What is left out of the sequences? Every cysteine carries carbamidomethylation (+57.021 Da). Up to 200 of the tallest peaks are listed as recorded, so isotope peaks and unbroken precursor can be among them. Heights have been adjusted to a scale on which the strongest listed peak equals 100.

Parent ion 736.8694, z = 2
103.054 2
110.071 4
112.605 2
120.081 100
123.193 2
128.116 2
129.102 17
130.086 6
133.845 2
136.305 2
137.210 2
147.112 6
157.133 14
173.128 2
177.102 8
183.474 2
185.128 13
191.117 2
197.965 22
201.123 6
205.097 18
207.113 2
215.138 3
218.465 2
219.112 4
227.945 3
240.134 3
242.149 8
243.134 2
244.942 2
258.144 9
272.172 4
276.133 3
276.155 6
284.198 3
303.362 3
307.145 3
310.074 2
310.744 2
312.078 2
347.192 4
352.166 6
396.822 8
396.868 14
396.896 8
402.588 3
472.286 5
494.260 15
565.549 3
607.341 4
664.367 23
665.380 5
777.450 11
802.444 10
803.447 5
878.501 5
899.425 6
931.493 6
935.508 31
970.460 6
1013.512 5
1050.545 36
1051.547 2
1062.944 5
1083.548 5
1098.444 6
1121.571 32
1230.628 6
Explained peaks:
120.081 → Imm-F
129.102 → y1-H2O
130.086 → y1-NH3
147.112 → y1
177.102 → a2
191.117 → int(FA-CO)
205.097 → b2
215.138 → int(TL)
219.112 → int(FA)
258.144 → y2-H2O
276.133 → int(GFA)
276.155 → y2
284.198 → int(LGL)
347.192 → y3
352.166 → b3
494.260 → y4
607.341 → y5
664.367 → y6
777.450 → y7
878.501 → y8
935.508 → y9
1050.545 → y10
1051.547 → y10+i
1121.571 → y11
Peptide matches:
1. FGFADGTLGLFAEK: probable, 90%
Calculated mass: 1471.7347 Da
Precursor mass error: -7.1 ppm
Intensity explained: 61%
Cleavages seen: 12 of 13
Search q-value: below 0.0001
From protein: 40S ribosomal protein S3 (C4Q4Q6)
Protein's organism: Schistosoma mansoni
Precursor neutral mass: 1471.724 Da
Stretches of unproven order: F1-G2
Probable co-eluting peptide: IAGADIEHYLLEK, charge 2, m/z 736.39; its peaks: b2 185.128, b3 242.149, y6 802.444, y7 931.493, b9 970.460, b10 1083.548, y10 1230.628

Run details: Sample species: Schistosoma mansoni. The sample: material: esophageal fragment of adult worm; time: adult, 45 days after mouse infection. Enzyme: trypsin. What were the spectra measured on? Q Exactive HF.